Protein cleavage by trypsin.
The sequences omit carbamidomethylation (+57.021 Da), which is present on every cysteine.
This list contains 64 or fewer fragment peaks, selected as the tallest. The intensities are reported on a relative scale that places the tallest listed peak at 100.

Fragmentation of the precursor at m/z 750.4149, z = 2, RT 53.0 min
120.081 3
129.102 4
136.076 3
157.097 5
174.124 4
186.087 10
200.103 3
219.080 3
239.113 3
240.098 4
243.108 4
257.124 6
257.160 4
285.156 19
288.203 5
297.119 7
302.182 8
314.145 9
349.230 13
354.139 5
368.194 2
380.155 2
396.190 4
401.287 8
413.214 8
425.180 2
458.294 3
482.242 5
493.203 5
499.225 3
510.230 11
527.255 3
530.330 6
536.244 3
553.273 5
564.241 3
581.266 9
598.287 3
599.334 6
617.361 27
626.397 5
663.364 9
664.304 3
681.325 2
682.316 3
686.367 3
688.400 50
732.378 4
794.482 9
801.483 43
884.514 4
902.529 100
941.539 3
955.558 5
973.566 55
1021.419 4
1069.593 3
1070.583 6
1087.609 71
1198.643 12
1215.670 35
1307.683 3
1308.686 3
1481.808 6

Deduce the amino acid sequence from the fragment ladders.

The precursor's neutral mass is 1498.815 Da, given m/z 750.4149 and charge 2+.

y series from the C-terminal end, starting value H2O + H+ (19.018):
y2 288.203: +269.185 = a gap (could be L/I + R, in either order)
y3 401.287: +113.084 = L/I
y4 530.330: +129.043 = E
y5 617.361: +87.031 = S
y6 688.400: +71.039 = A
y7 801.483: +113.083 = L/I
y8 902.529: +101.046 = T
y9 973.566: +71.037 = A
y10 1087.609: +114.043 = N
y11 1215.670: +128.061 = Q
From the last y ion to the intact peptide (MH+): 284.15 = a gap (could be Q + R, in either order)

b ions: N-terminus first, starting mass one proton (1.007):
b? 157.097: +156.090 = a gap (could be R, or G + V, in either order)
b? 285.156: +128.059 = Q
b? 413.214: +128.058 = Q
b? 527.255: +114.041 = N

Result: [gap 156.090]QQNATLASEL[gap 269.185], incomplete where a mass is shown. Each L may be isoleucine.

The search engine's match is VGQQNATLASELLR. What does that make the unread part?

VG weighs 156.090, for the gap of 156.090.
LR weighs 269.185, for the gap of 269.185.
The peptide's calculated mass is 1498.810 Da.

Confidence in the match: 99%
Ions assigned: [(288.203, "y2"), (401.287, "y3"), (530.330, "y4"), (617.361, "y5"), (688.400, "y6"), (801.483, "y7"), (902.529, "y8"), (973.566, "y9"), (1087.609, "y10"), (1215.670, "y11"), (157.097, "b2"), (285.156, "b3"), (413.214, "b4"), (527.255, "b5"), (884.514, "y8-H2O"), (955.558, "y9-H2O"), (1069.593, "y10-H2O"), (1070.583, "y10-NH3"), (1198.643, "y11-NH3"), (599.334, "y11-H2O++"), (663.364, "y12-H2O++"), (396.190, "b4-NH3"), (510.230, "b5-NH3"), (581.266, "b6-NH3"), (681.325, "b7-H2O"), (682.316, "b7-NH3"), (1307.683, "b13-H2O"), (1308.686, "b13-NH3"), (129.102, "a2"), (257.160, "a3"), (186.087, "int(GQ)"), (243.108, "int(QN)"), (257.124, "int(QQ)"), (314.145, "int(GQQ)")]